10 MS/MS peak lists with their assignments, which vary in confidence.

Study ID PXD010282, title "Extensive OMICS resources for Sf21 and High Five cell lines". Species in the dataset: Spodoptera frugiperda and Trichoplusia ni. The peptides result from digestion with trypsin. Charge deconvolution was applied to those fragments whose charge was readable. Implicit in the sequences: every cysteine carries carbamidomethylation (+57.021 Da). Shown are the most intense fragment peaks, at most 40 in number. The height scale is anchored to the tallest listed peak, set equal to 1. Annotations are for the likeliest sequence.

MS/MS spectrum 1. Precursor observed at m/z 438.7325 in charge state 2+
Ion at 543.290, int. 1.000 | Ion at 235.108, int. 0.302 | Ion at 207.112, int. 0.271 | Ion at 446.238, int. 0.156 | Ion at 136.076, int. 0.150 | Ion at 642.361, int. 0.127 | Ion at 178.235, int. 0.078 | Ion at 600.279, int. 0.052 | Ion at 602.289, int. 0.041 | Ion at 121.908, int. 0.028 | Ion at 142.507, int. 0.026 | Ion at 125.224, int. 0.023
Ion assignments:
* 136.076 = Y immonium
* 207.112 = a_2
* 235.108 = b_2
* 446.238 = y_4
* 543.290 = y_5
* 642.361 = y_6
Sequence: AYVPPSSR - likely, 80%

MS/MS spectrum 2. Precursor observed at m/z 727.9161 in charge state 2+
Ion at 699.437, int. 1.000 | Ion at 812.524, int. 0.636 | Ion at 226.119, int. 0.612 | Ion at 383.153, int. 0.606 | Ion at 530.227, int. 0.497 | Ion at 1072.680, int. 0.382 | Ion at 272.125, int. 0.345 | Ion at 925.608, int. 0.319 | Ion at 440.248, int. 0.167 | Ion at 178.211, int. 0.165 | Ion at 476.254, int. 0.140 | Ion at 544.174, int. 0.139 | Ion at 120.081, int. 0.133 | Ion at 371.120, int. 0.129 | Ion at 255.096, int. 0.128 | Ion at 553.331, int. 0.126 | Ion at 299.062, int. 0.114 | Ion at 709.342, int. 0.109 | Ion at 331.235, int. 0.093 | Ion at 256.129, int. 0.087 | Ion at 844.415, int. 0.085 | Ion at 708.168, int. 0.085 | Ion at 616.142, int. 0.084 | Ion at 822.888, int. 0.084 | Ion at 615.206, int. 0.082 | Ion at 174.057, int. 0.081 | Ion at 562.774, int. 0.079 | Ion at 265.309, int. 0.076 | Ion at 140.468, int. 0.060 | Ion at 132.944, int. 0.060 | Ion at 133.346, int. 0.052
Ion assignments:
* 120.081 = F immonium
* 226.119 = internal PQ
* 255.096 = b_2
* 256.129 = internal PSA
* 331.235 = y_3
* 383.153 = b_3
* 440.248 = internal PSAIA
* 530.227 = b_4
* 553.331 = internal PSAIAI
* 699.437 = y_7
* 812.524 = y_8
* 925.608 = y_9
* 1072.680 = y_10
Sequence: [+27.9949]-EPQFIIPSAIAIK - very likely, 90%
Monoisotopic mass: 1453.8181 Da | Error: -0.3 ppm | Intensity explained: 71% | Cleavages seen: 6 of 12 | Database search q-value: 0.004

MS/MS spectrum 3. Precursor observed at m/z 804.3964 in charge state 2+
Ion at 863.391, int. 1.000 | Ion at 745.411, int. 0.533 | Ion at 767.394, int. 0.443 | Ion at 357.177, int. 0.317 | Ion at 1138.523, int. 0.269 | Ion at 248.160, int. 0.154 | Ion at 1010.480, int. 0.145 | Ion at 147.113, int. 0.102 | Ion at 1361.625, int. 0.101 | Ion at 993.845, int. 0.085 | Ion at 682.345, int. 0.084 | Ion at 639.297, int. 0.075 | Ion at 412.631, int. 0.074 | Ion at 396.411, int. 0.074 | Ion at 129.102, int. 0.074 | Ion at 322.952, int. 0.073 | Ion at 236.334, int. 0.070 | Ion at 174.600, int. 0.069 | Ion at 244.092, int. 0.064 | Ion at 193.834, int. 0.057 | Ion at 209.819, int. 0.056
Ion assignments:
* 129.102 = y_1-18
* 147.113 = y_1
* 244.092 = internal DQ
* 248.160 = y_2
* 357.177 = b_3
* 745.411 = y_7
* 863.391 = b_8
* 1010.480 = y_10
* 1138.523 = y_11
Sequence: IDQLQGADPGTLETK, carrying a sodium ion in place of a proton (+21.982 Da) at an undetermined site - toss-up, 40%

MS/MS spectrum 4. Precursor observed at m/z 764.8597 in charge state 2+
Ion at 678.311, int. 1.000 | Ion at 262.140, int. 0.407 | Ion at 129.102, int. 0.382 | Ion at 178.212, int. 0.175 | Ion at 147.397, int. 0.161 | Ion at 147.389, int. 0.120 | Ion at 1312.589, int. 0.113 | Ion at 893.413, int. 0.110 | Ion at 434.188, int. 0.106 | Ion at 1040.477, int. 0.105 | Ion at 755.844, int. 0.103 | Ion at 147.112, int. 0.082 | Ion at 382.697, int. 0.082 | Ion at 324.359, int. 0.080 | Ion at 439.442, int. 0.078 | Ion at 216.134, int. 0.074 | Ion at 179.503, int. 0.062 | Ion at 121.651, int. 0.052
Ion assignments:
* 129.102 = y_1-18
* 147.112 = y_1
* 216.134 = b_2
* 262.140 = y_2
* 434.188 = y_4
* 678.311 = y_6
* 755.844 = precursor-17^2
* 893.413 = y_8
* 1040.477 = y_9
* 1312.589 = y_12
Sequence: KSSGQFSQPFGDDK isolated at M+1 - near certain, 99%
Monoisotopic mass: 1526.7001 Da | Intensity explained: 75% | Cleavages seen: 7 of 13 | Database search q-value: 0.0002

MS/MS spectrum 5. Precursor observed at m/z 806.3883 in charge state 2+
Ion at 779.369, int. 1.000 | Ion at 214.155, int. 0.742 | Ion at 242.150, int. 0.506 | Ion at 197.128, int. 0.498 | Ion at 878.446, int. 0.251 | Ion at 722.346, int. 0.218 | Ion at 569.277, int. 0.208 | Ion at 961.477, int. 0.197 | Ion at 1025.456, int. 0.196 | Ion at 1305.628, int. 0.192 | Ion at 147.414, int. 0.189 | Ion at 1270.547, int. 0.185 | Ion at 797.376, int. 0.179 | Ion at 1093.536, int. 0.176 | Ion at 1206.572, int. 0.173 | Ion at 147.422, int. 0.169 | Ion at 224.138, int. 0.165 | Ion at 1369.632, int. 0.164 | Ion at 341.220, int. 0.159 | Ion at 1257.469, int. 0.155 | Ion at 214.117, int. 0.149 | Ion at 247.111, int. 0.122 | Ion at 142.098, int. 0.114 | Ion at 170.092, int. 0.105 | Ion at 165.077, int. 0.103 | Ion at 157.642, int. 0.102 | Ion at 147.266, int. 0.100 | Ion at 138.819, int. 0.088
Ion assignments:
* 214.117 = internal VN
* 214.155 = a_2
* 224.138 = b_2-18
* 242.150 = b_2
* 247.111 = internal M[+15.9949]V
* 341.220 = b_3
* 569.277 = b_5-17
* 722.346 = y_6
* 779.369 = y_7
* 797.376 = precursor-17^2
* 878.446 = y_8
* 961.477 = y_9-64
* 1025.456 = y_9
* 1270.547 = y_11
* 1305.628 = y_12-64
* 1369.632 = y_12
Sequence: QLVNMM[+15.9949]VGPNNSYK isolated at M+1 - very likely, 90%
Monoisotopic mass: 1609.7592 Da | Intensity explained: 70% | Cleavages seen: 6 of 13 | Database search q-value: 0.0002

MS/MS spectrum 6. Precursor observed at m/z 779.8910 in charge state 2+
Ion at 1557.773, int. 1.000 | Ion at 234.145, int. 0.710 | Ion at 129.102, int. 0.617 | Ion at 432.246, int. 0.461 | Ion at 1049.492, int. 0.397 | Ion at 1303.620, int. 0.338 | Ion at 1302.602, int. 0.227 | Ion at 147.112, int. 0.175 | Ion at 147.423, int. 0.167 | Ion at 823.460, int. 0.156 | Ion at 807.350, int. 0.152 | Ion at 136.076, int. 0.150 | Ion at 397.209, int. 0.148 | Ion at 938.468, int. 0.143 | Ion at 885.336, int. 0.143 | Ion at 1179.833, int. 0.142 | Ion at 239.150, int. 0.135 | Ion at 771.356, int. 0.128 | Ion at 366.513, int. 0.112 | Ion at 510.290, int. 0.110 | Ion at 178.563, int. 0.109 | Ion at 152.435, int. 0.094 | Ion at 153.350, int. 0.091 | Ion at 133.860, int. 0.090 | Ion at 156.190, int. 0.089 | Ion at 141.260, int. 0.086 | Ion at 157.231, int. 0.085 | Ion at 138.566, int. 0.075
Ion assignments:
* 129.102 = y_1-18
* 136.076 = Y immonium
* 147.112 = y_1
* 234.145 = y_2
* 239.150 = b_2-18
* 397.209 = y_3
* 510.290 = y_4
* 807.350 = b_7
* 823.460 = y_7
* 938.468 = y_8
* 1049.492 = b_9
* 1302.602 = y_11
Sequence: KQSYNN[+0.9840]AIELYSK - very likely, 90%; or KQSYN[+0.9840]NAIELYSK - long shot, 5%
The peaks do not settle the modification site.
Monoisotopic mass: 1557.7675 Da | Error: -0.0 ppm | Intensity explained: 49% | Cleavages seen: 8 of 12 | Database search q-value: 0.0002

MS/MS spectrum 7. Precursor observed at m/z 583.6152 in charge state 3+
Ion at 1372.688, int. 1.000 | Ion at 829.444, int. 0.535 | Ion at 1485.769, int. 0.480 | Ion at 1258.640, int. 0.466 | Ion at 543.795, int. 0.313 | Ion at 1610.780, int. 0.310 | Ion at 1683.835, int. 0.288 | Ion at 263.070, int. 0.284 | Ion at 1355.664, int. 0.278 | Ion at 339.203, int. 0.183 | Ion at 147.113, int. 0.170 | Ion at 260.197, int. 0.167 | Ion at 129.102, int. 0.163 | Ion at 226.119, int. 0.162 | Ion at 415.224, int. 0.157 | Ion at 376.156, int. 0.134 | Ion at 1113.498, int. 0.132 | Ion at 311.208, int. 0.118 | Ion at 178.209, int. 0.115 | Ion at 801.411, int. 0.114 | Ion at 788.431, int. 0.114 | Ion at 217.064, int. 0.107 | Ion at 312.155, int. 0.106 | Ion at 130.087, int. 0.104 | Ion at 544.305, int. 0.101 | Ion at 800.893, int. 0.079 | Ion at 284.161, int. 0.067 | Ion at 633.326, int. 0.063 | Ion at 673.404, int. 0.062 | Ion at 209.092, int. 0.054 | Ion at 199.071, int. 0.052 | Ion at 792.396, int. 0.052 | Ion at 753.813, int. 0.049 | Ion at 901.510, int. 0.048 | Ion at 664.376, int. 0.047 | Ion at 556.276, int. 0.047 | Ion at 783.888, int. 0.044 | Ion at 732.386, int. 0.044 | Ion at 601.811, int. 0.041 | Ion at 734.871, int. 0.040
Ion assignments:
* 129.102 = y_1-18
* 130.087 = y_1-17
* 147.113 = y_1
* 199.071 = b_2-64
* 260.197 = y_2
* 263.070 = b_2
* 312.155 = b_3-64
* 376.156 = b_3
* 543.795 = y_9^2
* 673.404 = y_5
* 734.871 = y_13-17^2
* 788.431 = y_6
* 792.396 = y_14-17^2
* 800.893 = y_14^2
* 901.510 = y_7
* 1258.640 = y_11
* 1355.664 = y_12-17
* 1372.688 = y_12
* 1485.769 = y_13
Sequence: M[+15.9949]DLNGDGQIDRQELK isolated at M+1 - near certain, 99%
Monoisotopic mass: 1746.8207 Da | Intensity explained: 60% | Cleavages seen: 10 of 14 | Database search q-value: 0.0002

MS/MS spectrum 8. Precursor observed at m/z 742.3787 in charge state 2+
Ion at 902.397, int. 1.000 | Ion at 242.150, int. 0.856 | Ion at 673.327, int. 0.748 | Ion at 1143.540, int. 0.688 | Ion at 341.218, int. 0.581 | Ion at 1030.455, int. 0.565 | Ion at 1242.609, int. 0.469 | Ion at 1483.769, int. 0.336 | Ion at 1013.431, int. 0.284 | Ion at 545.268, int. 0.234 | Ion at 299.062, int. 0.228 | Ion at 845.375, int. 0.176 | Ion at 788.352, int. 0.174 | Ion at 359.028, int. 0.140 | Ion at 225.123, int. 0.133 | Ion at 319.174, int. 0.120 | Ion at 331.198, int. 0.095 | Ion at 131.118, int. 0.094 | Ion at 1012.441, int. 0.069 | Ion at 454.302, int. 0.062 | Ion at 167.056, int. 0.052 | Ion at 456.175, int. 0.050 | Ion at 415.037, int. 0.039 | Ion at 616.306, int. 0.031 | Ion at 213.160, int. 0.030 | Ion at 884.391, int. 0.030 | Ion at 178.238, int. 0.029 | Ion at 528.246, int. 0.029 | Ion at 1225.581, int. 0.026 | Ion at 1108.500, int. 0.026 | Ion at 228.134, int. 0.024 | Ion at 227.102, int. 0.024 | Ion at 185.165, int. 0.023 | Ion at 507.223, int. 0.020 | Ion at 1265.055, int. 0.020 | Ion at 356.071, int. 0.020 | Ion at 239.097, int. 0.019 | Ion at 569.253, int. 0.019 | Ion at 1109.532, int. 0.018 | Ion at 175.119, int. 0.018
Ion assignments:
* 175.119 = y_1
* 185.165 = internal VL-28
* 213.160 = internal VL
* 225.123 = b_2-17
* 227.102 = internal PE
* 228.134 = internal QV
* 242.150 = b_2
* 319.174 = y_3
* 341.218 = b_3
* 454.302 = b_4
* 507.223 = y_11-17^2
* 528.246 = y_5-17
* 545.268 = y_5
* 616.306 = y_6
* 673.327 = y_7
* 788.352 = y_8
* 845.375 = y_9
* 884.391 = y_10-18
* 902.397 = y_10
* 1012.441 = y_11-18
* 1013.431 = y_11-17
* 1030.455 = y_11
* 1143.540 = y_12
* 1225.581 = y_13-17
* 1242.609 = y_13
Sequence: IQVLQGGN[+0.9840]GAPESGR - near certain, 99%
Monoisotopic mass: 1482.7427 Da | Error: +0.1 ppm | Intensity explained: 84% | Cleavages seen: 11 of 14 | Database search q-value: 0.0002

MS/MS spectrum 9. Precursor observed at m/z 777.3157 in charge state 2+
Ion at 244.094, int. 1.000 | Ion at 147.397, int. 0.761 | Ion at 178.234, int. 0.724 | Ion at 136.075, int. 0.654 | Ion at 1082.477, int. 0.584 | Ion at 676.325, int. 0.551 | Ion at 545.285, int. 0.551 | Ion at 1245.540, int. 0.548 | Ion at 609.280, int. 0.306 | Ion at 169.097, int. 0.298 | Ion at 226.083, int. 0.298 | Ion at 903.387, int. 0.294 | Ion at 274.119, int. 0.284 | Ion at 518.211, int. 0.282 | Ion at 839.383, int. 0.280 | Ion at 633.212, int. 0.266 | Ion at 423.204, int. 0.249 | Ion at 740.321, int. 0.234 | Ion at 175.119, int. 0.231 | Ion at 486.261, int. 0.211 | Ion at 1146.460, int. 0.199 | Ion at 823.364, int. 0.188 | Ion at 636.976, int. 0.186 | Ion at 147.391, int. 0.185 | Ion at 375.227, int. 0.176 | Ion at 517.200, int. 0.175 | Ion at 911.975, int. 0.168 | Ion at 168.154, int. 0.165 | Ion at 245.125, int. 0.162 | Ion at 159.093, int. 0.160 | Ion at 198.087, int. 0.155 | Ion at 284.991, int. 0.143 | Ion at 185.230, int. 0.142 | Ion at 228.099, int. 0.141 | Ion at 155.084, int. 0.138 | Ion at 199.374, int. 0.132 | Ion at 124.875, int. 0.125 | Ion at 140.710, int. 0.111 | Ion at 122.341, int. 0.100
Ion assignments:
* 136.075 = Y immonium
* 159.093 = W immonium
* 175.119 = y_1
* 226.083 = b_2-18
* 244.094 = b_2
* 423.204 = y_3
* 545.285 = y_4-64
* 609.280 = y_4
* 633.212 = b_5-17
* 676.325 = y_5-64
* 740.321 = y_5
* 839.383 = y_6-64
* 903.387 = y_6
* 1082.477 = y_8-64
* 1146.460 = y_8
* 1245.540 = y_9-64
Sequence: QDYNEYMWTM[+15.9949]R isolated at M+1 - very likely, 95%
Monoisotopic mass: 1551.6123 Da | Intensity explained: 55% | Cleavages seen: 7 of 10 | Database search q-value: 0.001

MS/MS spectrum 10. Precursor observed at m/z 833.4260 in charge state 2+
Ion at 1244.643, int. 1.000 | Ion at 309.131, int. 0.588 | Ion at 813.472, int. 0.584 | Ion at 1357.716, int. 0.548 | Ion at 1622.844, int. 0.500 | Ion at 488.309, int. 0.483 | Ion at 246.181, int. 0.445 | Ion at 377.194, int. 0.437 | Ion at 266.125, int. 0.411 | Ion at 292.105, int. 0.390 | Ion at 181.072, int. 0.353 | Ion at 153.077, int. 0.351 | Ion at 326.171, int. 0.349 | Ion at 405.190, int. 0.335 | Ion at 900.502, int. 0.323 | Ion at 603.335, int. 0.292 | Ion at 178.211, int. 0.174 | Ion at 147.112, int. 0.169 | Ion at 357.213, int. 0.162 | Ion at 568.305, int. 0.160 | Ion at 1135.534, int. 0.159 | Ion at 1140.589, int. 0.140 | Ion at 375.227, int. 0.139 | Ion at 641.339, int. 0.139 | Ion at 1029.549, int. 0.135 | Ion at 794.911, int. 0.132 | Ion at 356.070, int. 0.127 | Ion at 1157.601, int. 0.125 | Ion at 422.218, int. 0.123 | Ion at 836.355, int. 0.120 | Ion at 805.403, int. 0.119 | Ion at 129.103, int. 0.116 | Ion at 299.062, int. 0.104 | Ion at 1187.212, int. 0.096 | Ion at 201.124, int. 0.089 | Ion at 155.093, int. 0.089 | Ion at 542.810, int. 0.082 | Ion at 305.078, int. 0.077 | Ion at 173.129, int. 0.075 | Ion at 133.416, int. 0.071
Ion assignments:
* 129.103 = y_1-18
* 147.112 = y_1
* 153.077 = a_1
* 173.129 = internal LS-28
* 181.072 = b_1
* 201.124 = internal LS
* 246.181 = y_2
* 292.105 = b_2-17
* 309.131 = b_2
* 326.171 = internal PID
* 357.213 = y_3-18
* 375.227 = y_3
* 405.190 = b_3-17
* 422.218 = b_3
* 488.309 = y_4
* 603.335 = y_5
* 813.472 = y_7
* 836.355 = b_7-17
* 900.502 = y_8
* 1029.549 = y_9
* 1140.589 = y_10-17
* 1157.601 = y_10
* 1244.643 = y_11
* 1357.716 = y_12
Sequence: [+43.0058]-HQLSQESPIDIEVK - very likely, 90%
Monoisotopic mass: 1664.8370 Da | Error: +0.3 ppm | Intensity explained: 72% | Cleavages seen: 12 of 13 | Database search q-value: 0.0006